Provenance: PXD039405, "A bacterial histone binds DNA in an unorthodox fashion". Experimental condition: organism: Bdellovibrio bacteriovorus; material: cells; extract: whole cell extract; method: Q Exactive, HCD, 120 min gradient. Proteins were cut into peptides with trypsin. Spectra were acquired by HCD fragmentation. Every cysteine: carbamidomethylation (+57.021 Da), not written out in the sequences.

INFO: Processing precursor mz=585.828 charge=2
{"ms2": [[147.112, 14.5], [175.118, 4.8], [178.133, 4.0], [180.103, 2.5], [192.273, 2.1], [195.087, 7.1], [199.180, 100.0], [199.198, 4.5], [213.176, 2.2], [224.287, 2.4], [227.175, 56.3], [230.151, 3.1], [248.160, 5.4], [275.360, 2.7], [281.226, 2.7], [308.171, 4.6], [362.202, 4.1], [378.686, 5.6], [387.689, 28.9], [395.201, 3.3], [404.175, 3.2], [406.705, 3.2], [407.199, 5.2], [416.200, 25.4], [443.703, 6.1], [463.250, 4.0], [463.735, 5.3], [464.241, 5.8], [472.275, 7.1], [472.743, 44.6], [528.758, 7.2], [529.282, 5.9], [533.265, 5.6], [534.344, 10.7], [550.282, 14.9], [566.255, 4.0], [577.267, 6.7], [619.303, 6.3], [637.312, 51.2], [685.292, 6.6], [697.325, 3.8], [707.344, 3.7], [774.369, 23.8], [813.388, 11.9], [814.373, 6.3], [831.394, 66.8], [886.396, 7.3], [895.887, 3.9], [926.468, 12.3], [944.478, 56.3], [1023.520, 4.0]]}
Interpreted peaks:
199.180: a2
831.394: y8
227.175: b2
944.478: y9
637.312: y6
472.743: y9 2+
387.689: y7 2+
416.200: y8 2+
774.369: y7
550.282: y5
147.112: y1
926.468: y9-H2O
813.388: y8-H2O
534.344: b5
195.087: internal GH
814.373: y8-NH3
619.303: y6-H2O
529.282: y10 2+
464.241: y9-H2O 2+ isotope
378.686: y7-H2O 2+
248.160: y2
463.735: y9-H2O 2+
407.199: y8-H2O 2+
308.171: internal IGH
362.202: y3
463.250: y4
395.201: internal IGHS
404.175: internal STNT
230.151: y2-H2O
Best hit: LIIGHSSTNTK
Reliability: 0.99
Molecular formula: C50H87N15O17 | Intensity explained: 86% | Cleavages seen: 10 of 10 | From protein: PLD phosphodiesterase domain-containing protein (Bd1257, Q6MNJ6) | Organism: Bdellovibrio bacteriovorus | Precursor neutral mass: 1169.641 Da | Stretches of unproven order: none